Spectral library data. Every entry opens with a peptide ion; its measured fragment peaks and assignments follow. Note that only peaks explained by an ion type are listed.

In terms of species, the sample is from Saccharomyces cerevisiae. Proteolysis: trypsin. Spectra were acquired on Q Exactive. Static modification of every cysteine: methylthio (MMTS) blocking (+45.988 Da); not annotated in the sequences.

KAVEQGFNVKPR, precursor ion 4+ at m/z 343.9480
101.07[28] immonium Q
101.11[10] a1
102.06[48] immonium E
120.08[100] immonium F
143.12[26] internal-AV-CO
158.09[10] y1-NH3
171.11[10] internal-AV
175.12[58] y1
177.10[45] internal-GF-CO
182.13[15] b2-H2O
183.11[15] b2-NH3
200.14[28] b2
205.10[10] internal-GF
255.14[11] y2-NH3
262.12[13] internal-FN
272.17[95] y2
281.20[29] b3-H2O
282.18[9] b3-NH3
298.68[12] y5-NH3++
299.21[49] b3
307.19[25] y5++
319.14[14] internal-GFN
380.73[17] y6++
400.27[80] y3
409.24[42] y7++
428.25[19] b4
464.75[36] y8-NH3++
499.33[54] y4
596.35[18] y5-NH3
613.37[55] y5
Match probability: 99%

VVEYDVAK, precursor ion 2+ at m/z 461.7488
72.08[100] immonium V
84.04[3] immonium E-H2O
84.08[15] immonium K-NH3
88.04[2] immonium D
102.06[3] immonium E
129.10[18] y1-H2O
130.09[7] y1-NH3
136.08[28] immonium Y
143.12[5] internal-VA-CO
147.11[12] y1
171.11[2] internal-VA
171.15[56] a2
187.11[2] internal-DV-CO
199.14[13] b2
200.14[2] y2-H2O
201.12[5] y2-NH3
215.10[2] internal-DV
218.15[12] y2
229.12[5] internal-VE
317.22[8] y3
378.17[2] internal-YDV
390.13[6] internal-EYD-H2O
408.14[8] internal-EYD
432.24[5] y4
507.21[5] internal-VEYD
595.31[10] y5
706.34[5] y6-H2O
724.35[24] y6
823.42[8] y7
Match probability: 99%